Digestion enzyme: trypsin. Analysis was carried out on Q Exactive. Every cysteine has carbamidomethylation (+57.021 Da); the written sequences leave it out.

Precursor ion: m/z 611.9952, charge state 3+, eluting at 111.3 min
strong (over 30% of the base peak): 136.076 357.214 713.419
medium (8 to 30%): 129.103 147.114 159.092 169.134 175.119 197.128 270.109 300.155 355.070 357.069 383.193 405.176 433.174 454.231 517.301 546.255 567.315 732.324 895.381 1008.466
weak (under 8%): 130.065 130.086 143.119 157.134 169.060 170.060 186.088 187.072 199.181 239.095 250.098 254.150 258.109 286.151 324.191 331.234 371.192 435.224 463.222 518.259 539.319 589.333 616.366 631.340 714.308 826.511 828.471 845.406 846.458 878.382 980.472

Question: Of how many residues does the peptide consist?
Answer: Residues: 17.

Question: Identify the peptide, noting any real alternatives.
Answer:
- EGLYPGDYLIPVGEALK 0.99

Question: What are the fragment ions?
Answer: 147.114 y1; 331.234 y3; 517.301 y5; 616.366 y6; 713.419 y7; 357.214 y7^2; 826.511 y8; 187.072 b2; 300.155 b3; 463.222 b4; 732.324 b7; 895.381 b8; 1008.466 b9; 129.103 y1-H2O; 130.086 y1-NH3; 169.060 b2-H2O; 714.308 b7-H2O; 435.224 a4; 980.472 a9; 169.134 internal PV-CO; 197.128 internal PV; 254.150 internal PVG; 258.109 internal GEA; 270.109 internal PGD; 371.192 internal GEAL; 383.193 internal PVGE; 433.174 internal YPGD; 454.231 internal PVGEA; 546.255 internal PGDYL; 567.315 internal PVGEAL; 136.076 imm. Y

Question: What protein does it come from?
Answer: Arginine--tRNA ligase (argS, A1B373), residues 198 to 214.

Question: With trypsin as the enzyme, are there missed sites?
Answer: None were missed.